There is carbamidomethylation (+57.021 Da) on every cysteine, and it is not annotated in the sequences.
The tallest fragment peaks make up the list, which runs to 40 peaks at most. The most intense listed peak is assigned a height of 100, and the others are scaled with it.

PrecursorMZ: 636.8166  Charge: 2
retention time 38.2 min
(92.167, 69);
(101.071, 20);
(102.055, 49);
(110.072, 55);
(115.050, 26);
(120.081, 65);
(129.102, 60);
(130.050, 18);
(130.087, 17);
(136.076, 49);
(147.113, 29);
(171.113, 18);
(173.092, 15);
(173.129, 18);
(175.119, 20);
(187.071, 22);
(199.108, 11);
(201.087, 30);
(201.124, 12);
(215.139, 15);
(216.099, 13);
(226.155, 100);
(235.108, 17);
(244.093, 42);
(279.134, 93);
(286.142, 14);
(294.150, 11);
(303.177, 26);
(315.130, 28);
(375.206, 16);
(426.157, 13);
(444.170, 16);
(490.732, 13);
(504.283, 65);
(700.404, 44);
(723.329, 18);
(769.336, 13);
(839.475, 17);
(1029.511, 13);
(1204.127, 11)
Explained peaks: 279.134 -> y2, 504.283 -> y4, 700.404 -> y6, 115.050 -> b2, 244.093 -> b3, 315.130 -> b4, 444.170 -> b5, 769.336 -> b8, 216.099 -> a3, 102.055 -> imm. E, 136.076 -> imm. Y
Rank 1: GGEAEEPVPKPY
Reliability: 0.99
Next best: none found
Elemental formula: C57H85N13O20 | Calculated monoisotopic mass: 1271.6034 Da | Mass error: +12.0 ppm | Bonds covered: 7 of 11 | From protein: Protein bassoon (Bsn, O88737) | Protein positions: 671-682 | Taxon: Mus musculus | Cleavage: one end was not made by the enzyme

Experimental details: Sample species: Mus musculus. The sample: material: brain tryptic digest; dose: 100 ng peptide injected. The peptides come from proteins digested with trypsin. Setup: Q Exactive, HCD.